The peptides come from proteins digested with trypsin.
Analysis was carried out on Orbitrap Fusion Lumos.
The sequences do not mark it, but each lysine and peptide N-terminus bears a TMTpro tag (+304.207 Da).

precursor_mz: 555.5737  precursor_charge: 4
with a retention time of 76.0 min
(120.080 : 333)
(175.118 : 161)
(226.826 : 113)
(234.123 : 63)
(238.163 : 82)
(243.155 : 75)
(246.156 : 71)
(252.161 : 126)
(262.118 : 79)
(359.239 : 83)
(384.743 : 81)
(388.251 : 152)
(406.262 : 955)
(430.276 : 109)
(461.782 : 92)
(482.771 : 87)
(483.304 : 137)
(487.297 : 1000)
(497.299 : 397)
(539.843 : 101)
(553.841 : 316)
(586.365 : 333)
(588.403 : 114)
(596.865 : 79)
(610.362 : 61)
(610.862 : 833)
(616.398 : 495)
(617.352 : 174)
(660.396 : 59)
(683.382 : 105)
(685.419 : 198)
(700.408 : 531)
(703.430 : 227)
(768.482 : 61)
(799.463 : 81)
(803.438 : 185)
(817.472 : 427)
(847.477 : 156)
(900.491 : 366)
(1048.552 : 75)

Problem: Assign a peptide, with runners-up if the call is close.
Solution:
- RGHIPGALNVPWTELVR (very high, 99%)

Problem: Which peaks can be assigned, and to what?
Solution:
- 175.118: y1
- 384.743: b4++
- 461.782: b6++
- 497.299: b7++
- 553.841: b8++
- 610.862: b9++
- 660.396: b10++
- 700.408: b11-NH3++
- 768.482: b4
- 803.438: y6
- 900.491: y7

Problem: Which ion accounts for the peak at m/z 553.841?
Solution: The ion at m/z 553.841 is b8++, corresponding to the first 8 residues (RGHIPGAL), charge 2+.

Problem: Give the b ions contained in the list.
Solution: b4, b6, b7, b8, b9 and b10.